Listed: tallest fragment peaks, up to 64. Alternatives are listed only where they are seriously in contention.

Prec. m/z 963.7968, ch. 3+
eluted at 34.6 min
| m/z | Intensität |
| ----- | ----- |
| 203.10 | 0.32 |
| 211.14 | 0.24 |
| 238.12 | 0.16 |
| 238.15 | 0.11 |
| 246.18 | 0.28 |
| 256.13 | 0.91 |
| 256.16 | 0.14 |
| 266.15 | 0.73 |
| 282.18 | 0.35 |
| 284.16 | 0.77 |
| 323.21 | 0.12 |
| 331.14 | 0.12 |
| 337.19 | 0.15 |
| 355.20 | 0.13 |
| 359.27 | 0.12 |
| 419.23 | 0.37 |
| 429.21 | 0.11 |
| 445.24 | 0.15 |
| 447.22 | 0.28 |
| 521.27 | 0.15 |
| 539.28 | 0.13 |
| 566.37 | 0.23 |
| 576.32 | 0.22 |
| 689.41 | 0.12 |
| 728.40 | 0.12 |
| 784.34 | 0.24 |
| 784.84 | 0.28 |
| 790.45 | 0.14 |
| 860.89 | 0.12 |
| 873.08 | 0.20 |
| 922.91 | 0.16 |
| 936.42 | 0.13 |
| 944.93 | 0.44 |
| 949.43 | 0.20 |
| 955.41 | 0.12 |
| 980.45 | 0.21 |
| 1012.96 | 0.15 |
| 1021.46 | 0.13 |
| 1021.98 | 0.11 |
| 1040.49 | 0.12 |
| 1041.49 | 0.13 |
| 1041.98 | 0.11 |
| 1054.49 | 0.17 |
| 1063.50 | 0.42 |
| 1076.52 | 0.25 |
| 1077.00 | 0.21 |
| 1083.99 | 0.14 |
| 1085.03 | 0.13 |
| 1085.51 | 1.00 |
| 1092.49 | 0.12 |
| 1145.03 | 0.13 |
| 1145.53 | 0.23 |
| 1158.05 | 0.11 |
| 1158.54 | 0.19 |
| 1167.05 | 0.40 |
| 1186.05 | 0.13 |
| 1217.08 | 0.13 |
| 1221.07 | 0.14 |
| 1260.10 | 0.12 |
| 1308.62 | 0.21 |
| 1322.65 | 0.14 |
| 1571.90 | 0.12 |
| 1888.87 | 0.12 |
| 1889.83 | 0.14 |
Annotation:
203.10 → b2
246.18 → y2
256.13 → b3-18
266.15 → PSV-18 internal
282.18 → PLA internal
284.16 → PSV internal
331.14 → LGC(+57.02) internal
355.20 → APSV internal
359.27 → y3
445.24 → YPLA internal
447.22 → PSVY internal
539.28 → b6-18
576.32 → y5
689.41 → y6
790.45 → y7
936.42 → y18-17^2
944.93 → y18^2
980.45 → y19^2
1076.52 → y21-18^2
1077.00 → y21-17^2
1085.51 → y21^2
1158.05 → y22-18^2
1158.54 → y22-17^2
1167.05 → y22^2
1260.10 → y24^2
1308.62 → y25^2
1888.87 → y18
ID: TTAPSVYPLAPVC(+57.02)GDTTGSSVTLGC(+57.02)LVK plus a potassium ion in place of a proton (+37.956 Da), site not determined
Certainty: weak, 40%
Other candidates: none in contention
Precursor neutral mass: 2888.369 Da

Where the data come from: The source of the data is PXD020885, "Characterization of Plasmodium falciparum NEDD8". The sample was prepared from Saccharomyces cerevisiae. Sample details: strain: BY4741; material: anti-HA immunoprecipitate of cell lysate; genotype: rub1 deletion expressing HA-tagged P. falciparum NEDD8; treatment: anti-HA immunoprecipitation; medium: YPD; extract: in-gel tryptic digest. The proteins had been digested by trypsin. The fragmentation method was HCD, and the measurements were made on Q Exactive HF.